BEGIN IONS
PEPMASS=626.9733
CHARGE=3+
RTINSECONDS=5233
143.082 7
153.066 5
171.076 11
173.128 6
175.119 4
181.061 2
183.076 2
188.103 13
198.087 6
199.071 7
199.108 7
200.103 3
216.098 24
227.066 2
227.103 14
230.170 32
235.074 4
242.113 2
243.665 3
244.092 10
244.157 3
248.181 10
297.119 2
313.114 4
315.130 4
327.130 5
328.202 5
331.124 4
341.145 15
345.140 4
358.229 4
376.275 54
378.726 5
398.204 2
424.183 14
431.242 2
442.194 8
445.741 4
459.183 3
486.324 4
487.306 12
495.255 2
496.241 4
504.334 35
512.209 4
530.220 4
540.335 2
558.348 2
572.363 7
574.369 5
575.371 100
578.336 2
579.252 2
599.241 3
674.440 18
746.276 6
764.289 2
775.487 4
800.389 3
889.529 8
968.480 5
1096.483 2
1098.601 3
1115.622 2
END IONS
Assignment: NTDQASM[+15.9949]PENTVAQK[+229.1629]
Match probability: 99%
Molecular formula: C73[13C]4H128N21[15N]O30S; Calculated monoisotopic mass: 1877.8992 Da; Precursor mass error: -0.6 ppm; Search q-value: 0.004; Protein's organism: Homo sapiens; Order taken from the database: N1-T2, S6-M7, P8-E9
Peak annotations:
| m/z | ion |
|---|---|
| 376.275 | y1 |
| 504.334 | y2 |
| 575.371 | y3 |
| 674.440 | y4 |
| 775.487 | y5 |
| 889.529 | y6 |
| 1115.622 | y8 |
| 216.098 | b2 |
| 331.124 | b3 |
| 459.183 | b4 |
| 530.220 | b5 |
| 764.289 | b7 |
| 486.324 | y2-H2O |
| 487.306 | y2-NH3 |
| 244.157 | y2-NH3^2 |
| 558.348 | y3-NH3 |
| 1098.601 | y8-NH3 |
| 198.087 | b2-H2O |
| 199.071 | b2-NH3 |
| 313.114 | b3-H2O |
| 512.209 | b5-H2O |
| 599.241 | b6-H2O |
| 746.276 | b7-H2O |
| 188.103 | a2 |
| 199.108 | int. PE-CO |
| 200.103 | int. QA |
| 227.103 | int. PE |
| 235.074 | int. SM[+15.9949] |
| 244.092 | int. DQ |
| 315.130 | int. DQA |
| 327.130 | int. TDQ-H2O |
| 341.145 | int. PEN |
| 345.140 | int. TDQ |
| 442.194 | int. PENT |
| 230.170 | intact tag |

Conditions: In terms of species, the sample is from Homo sapiens. The peptides come from proteins digested with trypsin. MS/MS on Q Exactive, fragmentation by HCD.